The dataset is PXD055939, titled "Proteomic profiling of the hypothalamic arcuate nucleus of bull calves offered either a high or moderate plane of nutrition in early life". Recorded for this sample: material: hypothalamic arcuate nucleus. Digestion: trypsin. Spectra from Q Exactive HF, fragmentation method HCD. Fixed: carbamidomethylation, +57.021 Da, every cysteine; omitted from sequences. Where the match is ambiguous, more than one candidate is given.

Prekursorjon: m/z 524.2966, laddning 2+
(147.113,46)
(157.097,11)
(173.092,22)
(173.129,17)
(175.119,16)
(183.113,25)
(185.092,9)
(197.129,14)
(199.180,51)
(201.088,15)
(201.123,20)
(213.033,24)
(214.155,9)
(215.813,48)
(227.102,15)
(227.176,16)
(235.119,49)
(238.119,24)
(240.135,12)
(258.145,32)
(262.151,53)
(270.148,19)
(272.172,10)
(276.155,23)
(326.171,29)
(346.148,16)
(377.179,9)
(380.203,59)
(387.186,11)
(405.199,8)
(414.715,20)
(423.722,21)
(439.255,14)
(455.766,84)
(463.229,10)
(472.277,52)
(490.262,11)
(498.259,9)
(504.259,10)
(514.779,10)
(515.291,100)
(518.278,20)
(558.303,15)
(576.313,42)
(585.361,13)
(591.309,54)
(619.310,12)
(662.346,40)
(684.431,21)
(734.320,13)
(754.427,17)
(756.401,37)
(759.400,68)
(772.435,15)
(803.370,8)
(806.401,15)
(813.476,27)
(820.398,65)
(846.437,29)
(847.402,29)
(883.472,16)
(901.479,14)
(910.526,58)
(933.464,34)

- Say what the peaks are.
  y1 147.113, b2 235.119, y2-H2O 258.145, y2 276.155, PEV internal 326.171, b3-H2O 346.148, PEVL internal 439.255, y8++ 455.766, b4 463.229, y4 472.277, p-H2O++ 515.291, b5-H2O 558.303, b5 576.313, y5 585.361, y6 684.431, b7-H2O 754.427, b7 772.435, y7 813.476, b8-H2O 883.472, b8 901.479, y8 910.526

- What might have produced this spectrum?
  1) HPEVLPVEK: 0.99